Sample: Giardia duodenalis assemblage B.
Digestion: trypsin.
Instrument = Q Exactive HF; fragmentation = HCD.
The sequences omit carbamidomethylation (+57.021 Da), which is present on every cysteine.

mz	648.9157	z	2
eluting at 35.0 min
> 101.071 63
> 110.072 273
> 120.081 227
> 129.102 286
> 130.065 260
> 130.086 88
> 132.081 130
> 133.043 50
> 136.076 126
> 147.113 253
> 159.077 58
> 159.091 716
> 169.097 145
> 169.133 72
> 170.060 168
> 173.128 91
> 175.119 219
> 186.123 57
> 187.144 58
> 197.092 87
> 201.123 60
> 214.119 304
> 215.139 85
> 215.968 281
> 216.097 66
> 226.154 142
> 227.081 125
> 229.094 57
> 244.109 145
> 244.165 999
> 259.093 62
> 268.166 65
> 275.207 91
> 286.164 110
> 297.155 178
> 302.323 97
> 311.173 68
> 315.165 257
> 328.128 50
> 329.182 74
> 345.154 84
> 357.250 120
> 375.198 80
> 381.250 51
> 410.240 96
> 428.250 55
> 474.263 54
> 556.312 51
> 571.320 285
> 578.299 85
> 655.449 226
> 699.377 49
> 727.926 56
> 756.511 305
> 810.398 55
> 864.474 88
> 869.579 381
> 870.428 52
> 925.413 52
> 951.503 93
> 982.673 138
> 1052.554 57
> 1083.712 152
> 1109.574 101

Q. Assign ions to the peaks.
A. 147.113 is y_1 +K | 275.207 is y_2 +K | 655.449 is y_6 | 869.579 is y_8 +IT | 982.673 is y_9 +L | 1083.712 is y_10 +T | 214.119 is b_2 +VN | 315.165 is b_3 +T | 428.250 is b_4 +L | 129.102 is y_1-H2O | 130.086 is y_1-NH3 | 197.092 is b_2-NH3 | 297.155 is b_3-H2O | 410.240 is b_4-H2O | 186.123 is a_2 | 268.166 is int(PLG) | 311.173 is int(NTL-H2O) | 329.182 is int(NTL) | 381.250 is int(PLGL)

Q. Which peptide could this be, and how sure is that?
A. VNTLITPLGLKK (prob. 99%)

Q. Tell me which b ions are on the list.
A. b2, b3 and b4.

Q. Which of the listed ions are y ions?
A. y1, y2, y6, y8, y9 and y10.

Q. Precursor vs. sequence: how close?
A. A theoretical m/z of 648.9161 puts the error at -0.6 ppm.